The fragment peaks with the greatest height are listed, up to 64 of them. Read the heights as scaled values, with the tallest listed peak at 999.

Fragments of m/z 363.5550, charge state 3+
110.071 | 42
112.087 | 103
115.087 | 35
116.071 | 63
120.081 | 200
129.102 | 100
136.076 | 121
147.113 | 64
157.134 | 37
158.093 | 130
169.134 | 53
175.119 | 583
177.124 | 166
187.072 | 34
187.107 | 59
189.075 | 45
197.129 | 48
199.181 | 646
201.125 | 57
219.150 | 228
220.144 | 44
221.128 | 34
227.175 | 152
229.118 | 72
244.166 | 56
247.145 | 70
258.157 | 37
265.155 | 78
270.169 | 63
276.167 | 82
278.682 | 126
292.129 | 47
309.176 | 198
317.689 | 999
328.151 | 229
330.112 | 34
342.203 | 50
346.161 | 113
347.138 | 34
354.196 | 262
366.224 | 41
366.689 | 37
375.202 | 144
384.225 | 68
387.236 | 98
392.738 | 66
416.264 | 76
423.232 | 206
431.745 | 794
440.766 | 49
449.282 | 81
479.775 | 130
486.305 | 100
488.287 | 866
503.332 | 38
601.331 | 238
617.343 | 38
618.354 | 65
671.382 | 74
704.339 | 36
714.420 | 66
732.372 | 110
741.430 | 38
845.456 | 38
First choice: LLMKVTDLR
Estimated probability: 0.98
Modified residues: none
Calculated mass: 1087.6424 Da
Bond coverage: 4 of 8
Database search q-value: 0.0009
Precursor neutral mass: 1087.643 Da
Interpreted peaks: 112.087 is immonium R-NH3; 158.093 is y1-NH3; 175.119 is y1; 199.181 is a2; 201.125 is int VT; 227.175 is b2; 229.118 is int DL; 366.224 is y6++; 423.232 is y7-NH3++; 431.745 is y7++; 479.775 is y8-NH3++; 488.287 is y8++; 714.420 is y6-NH3; 845.456 is y7-NH3

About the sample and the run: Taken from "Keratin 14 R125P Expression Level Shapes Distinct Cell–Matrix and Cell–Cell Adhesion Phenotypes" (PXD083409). Source organism: Homo sapiens. Conditions of this sample: material: integrin adhesion complexes from keratinocytes; time: 72 h culture; extract: DTBP-crosslinked integrin adhesion complex isolation, in-gel trypsin digestion. The protease used was trypsin. Note that the instrument was Q Exactive HF.